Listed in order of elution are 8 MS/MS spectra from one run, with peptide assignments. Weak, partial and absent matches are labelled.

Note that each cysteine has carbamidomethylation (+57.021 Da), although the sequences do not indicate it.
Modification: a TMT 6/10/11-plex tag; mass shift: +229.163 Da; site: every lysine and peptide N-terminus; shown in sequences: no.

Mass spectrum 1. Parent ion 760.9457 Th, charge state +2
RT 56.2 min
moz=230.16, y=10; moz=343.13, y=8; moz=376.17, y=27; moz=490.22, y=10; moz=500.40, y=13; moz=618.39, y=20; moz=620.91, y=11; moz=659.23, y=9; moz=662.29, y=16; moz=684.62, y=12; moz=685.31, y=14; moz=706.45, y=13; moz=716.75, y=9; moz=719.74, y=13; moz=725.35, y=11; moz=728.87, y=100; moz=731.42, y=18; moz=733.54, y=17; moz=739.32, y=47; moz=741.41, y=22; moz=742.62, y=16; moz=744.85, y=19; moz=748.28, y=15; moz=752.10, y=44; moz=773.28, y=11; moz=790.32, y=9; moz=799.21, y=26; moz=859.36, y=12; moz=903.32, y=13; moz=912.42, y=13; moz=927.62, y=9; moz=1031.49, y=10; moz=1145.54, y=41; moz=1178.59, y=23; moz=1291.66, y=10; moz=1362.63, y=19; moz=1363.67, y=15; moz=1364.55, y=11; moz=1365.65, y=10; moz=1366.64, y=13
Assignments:
m/z 376.17: y1
m/z 662.29: y4
m/z 790.32: y5
m/z 903.32: y6
m/z 1031.49: y7
m/z 1178.59: y8
m/z 343.13: b1
m/z 490.22: b2
m/z 618.39: b3
m/z 731.42: b4
m/z 859.36: b5
m/z 1145.54: b8
m/z 773.28: y5-NH3
m/z 752.10: p-H2O++
Proposed peptides:
  LFQIQGNDK: almost certain
Intensity explained: 36%; Bond coverage: 6 of 8

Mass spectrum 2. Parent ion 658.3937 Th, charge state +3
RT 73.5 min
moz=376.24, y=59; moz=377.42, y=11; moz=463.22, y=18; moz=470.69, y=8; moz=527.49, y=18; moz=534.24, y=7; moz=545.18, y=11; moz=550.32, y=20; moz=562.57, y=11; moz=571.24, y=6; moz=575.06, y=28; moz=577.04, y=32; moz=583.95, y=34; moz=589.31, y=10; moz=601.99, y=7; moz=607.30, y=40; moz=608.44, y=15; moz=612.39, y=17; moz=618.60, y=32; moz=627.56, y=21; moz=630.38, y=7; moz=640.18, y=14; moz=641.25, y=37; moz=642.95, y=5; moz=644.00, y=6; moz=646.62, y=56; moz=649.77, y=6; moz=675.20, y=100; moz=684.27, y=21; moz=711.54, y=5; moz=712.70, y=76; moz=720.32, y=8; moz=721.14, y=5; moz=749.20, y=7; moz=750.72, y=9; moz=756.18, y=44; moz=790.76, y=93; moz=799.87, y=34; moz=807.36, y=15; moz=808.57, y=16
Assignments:
m/z 376.24: y1
m/z 463.22: y2
m/z 550.32: y3
m/z 607.30: y4
m/z 720.32: y5
m/z 612.39: b4
m/z 470.69: b8++
m/z 527.49: b9++
m/z 577.04: b10++
m/z 627.56: b11++
m/z 712.70: b13++
m/z 756.18: b14++
m/z 799.87: b15++
m/z 589.31: y4-H2O
m/z 377.42: y1 13C
m/z 608.44: y4 13C
m/z 721.14: y5 13C
Proposed peptides:
  AVDPSAVALVTLGSSK: highly likely
Intensity explained: 45%; Bond coverage: 9 of 15

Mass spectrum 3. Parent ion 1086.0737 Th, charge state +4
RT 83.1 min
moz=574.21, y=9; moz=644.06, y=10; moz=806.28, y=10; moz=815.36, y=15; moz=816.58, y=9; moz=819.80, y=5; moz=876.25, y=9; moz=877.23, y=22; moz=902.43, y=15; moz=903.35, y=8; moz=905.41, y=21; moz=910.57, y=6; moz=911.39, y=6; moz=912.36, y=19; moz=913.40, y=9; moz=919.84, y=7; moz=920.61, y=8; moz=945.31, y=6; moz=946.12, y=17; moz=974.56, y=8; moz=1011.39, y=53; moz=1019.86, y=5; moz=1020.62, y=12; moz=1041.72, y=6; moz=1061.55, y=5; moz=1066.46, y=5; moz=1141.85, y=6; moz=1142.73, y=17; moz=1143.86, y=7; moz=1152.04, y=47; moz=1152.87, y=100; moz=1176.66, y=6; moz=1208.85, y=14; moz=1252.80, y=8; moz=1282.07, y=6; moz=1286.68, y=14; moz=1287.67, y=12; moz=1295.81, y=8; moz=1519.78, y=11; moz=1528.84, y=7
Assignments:
m/z 815.36: y5
m/z 902.43: y6
m/z 1286.68: y10
m/z 644.06: y10++
m/z 1152.04: y20++
m/z 1208.85: y21++
m/z 1295.81: y23++
m/z 574.21: b3
m/z 912.36: b6
m/z 819.80: b12++
m/z 903.35: y6 13C
m/z 913.40: b6 13C
m/z 1287.67: y10 13C
Proposed peptides:
  QSEPIQPVNTWEISSLPSTTVTSETLPSSLSPNVEK: about even

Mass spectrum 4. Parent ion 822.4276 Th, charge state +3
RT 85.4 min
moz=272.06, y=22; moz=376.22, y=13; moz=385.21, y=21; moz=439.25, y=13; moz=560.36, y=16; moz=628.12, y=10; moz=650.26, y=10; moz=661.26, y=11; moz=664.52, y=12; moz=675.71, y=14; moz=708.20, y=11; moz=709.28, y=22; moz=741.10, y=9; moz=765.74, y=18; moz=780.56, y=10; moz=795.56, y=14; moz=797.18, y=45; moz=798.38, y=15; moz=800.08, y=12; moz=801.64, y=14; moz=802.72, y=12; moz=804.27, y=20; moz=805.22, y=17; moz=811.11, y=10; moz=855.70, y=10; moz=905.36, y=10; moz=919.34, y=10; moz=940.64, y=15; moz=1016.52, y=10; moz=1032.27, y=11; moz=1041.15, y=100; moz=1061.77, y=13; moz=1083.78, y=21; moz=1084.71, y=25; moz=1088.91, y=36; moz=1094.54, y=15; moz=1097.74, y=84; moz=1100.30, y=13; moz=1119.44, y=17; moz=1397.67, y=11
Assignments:
m/z 272.06: y2
m/z 385.21: y3
m/z 628.12: y5
m/z 1016.52: y8
m/z 650.26: b4
m/z 797.18: b5
m/z 1094.54: b8
m/z 661.26: b10++
m/z 919.34: b14++
m/z 1041.15: b16++
m/z 1097.74: b17++
m/z 780.56: b12-H2O++
m/z 1088.91: b17-H2O++
Proposed peptides:
  DFASFPSINLQQM(+15.99)LNEIPR: highly likely
Intensity explained: 49%; Bond coverage: 8 of 18

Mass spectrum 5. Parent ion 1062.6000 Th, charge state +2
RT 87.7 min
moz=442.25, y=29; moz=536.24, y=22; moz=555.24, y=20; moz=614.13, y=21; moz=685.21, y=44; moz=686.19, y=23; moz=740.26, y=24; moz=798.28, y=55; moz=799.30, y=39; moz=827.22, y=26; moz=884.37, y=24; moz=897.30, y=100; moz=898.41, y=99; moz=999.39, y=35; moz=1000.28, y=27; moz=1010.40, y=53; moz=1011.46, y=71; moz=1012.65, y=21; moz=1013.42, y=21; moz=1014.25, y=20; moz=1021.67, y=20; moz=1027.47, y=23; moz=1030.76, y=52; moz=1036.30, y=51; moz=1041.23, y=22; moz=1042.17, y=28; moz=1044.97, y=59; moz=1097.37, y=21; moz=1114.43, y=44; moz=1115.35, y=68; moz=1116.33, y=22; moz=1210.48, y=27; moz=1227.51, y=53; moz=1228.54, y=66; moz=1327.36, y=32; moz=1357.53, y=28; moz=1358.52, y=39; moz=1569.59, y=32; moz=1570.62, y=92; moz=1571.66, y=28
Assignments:
m/z 898.41: y8
m/z 1357.53: y12
m/z 1569.59: y14
m/z 442.25: b2
m/z 555.24: b3
Proposed peptides:
  LVIPDLNTMSTPPDILR: more likely than not
  PRPEGMLTLETFFK: less likely

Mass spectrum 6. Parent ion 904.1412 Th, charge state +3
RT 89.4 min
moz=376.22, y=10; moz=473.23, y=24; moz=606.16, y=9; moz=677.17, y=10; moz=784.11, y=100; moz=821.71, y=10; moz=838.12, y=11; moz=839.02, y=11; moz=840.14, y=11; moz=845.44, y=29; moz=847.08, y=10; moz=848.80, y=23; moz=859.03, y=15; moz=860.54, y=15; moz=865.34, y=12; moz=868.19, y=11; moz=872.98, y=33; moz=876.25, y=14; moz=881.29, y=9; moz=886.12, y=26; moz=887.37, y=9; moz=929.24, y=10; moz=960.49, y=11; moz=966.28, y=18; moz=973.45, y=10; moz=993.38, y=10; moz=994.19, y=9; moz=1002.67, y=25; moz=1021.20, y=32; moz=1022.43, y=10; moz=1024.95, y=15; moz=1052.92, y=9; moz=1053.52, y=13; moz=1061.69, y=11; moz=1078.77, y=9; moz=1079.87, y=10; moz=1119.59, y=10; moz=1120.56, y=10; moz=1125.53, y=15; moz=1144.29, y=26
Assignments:
m/z 606.16: y5
m/z 838.12: y7
m/z 966.28: y8
m/z 860.54: b6
m/z 872.98: b14++
m/z 1002.67: b16++
m/z 1052.92: b17++
m/z 993.38: b16-H2O++
Proposed peptides:
  TLFLGVTDLQADQIQMTSLCAR: about even

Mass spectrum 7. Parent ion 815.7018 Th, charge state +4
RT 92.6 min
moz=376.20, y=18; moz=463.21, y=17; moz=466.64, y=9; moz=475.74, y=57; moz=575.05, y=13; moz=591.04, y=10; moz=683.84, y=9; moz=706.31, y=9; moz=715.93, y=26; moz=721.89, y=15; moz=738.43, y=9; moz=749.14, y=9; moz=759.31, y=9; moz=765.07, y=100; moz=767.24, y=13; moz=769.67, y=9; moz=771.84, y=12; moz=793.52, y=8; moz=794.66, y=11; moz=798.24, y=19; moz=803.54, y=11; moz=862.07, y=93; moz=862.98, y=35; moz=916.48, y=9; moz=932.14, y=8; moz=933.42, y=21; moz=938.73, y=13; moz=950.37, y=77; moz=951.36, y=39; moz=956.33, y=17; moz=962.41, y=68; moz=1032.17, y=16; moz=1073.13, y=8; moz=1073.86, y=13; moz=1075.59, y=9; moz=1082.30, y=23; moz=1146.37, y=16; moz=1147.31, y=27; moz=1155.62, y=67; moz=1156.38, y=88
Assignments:
m/z 376.20: y1
m/z 463.21: y2
m/z 706.31: y4
m/z 950.37: y6
m/z 475.74: y6++
m/z 769.67: y11++
m/z 862.07: b11++
m/z 1082.30: b15++
m/z 1155.62: b16++
m/z 933.42: y6-NH3
m/z 1073.13: b15-H2O++
m/z 951.36: y6 13C
Proposed peptides:
  VILAEFDYNAKPLETFPFDQSK: highly likely
Intensity explained: 42%; Bond coverage: 6 of 21

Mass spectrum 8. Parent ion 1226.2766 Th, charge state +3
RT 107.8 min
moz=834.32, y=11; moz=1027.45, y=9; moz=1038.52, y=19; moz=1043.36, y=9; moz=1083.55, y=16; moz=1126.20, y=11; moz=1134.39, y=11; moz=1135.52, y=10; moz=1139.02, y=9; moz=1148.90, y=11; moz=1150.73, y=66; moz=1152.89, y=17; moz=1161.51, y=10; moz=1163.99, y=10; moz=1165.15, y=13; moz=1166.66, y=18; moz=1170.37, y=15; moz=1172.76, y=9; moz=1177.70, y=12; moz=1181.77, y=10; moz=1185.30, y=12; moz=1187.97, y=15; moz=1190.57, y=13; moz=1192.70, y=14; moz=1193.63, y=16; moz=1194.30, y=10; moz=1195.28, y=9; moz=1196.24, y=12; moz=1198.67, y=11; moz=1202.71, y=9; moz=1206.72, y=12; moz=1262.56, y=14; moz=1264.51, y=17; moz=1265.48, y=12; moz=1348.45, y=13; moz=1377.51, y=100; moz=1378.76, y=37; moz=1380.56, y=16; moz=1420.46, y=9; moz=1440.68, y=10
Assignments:
m/z 834.32: y5
m/z 1038.52: y7
m/z 1166.66: y8
m/z 1380.56: y10
m/z 1150.73: y19++
m/z 1264.51: b9
m/z 1377.51: b10
m/z 1148.90: b19++
m/z 1206.72: b20++
m/z 1348.45: b23++
m/z 1134.39: b8-NH3
m/z 1083.55: b18-H2O++
Proposed peptides:
  GQDDDFEDLLPSSSFSTLLDVQGFSELEK: highly likely
Intensity explained: 47%; Bond coverage: 8 of 28

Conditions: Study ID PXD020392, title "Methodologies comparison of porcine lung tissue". Sample from Sus scrofa domesticus. The digest was prepared with trypsin. How were the spectra acquired? On Orbitrap Fusion Lumos, using CID. The fragment scans are low resolution (about ±0.5 m/z).